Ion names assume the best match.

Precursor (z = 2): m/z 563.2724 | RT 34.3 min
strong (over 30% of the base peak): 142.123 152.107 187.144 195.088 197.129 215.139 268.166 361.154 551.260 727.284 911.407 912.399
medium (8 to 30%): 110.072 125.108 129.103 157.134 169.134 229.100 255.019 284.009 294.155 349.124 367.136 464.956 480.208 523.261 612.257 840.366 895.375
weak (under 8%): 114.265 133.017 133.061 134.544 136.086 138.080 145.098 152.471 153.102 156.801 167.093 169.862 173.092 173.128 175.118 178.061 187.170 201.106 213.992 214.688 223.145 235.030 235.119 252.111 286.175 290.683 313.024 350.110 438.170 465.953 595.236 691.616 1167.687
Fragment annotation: y1 133.061 | y3 361.154 | y5 612.257 | y6 727.284 | y7 840.366 | y8 911.407 | b2 215.139 | b3 286.175 | b2-H2O 197.129 | b3-H2O 268.166 | a2 187.144 | internal-TA-CO 145.098 | internal-TA 173.092 | internal-PM-CO 201.106 | internal-PM 229.100 | internal-HP 235.119 | internal-NH 252.111 | internal-DNH 367.136 | Imm-H 110.072
Peptide: LTAIDNHPMN
Estimated probability: 99%
Other candidates: none in contention
Mods: none; Formula: C47H76N14O16S; Theoretical neutral mass: 1124.5284 Da; Mass error: +1.6 ppm; Explained intensity: 52%; Cleavages seen: 6 of 9; Protein match: Apoptosis facilitator Bcl-2-like protein 14 (BCL2L14, Q9BZR8); Location: 282-291; Taxon: Homo sapiens; Precursor neutral mass: 1124.530 Da

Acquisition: Sample origin: Homo sapiens. Peptide fragmentation: HCD.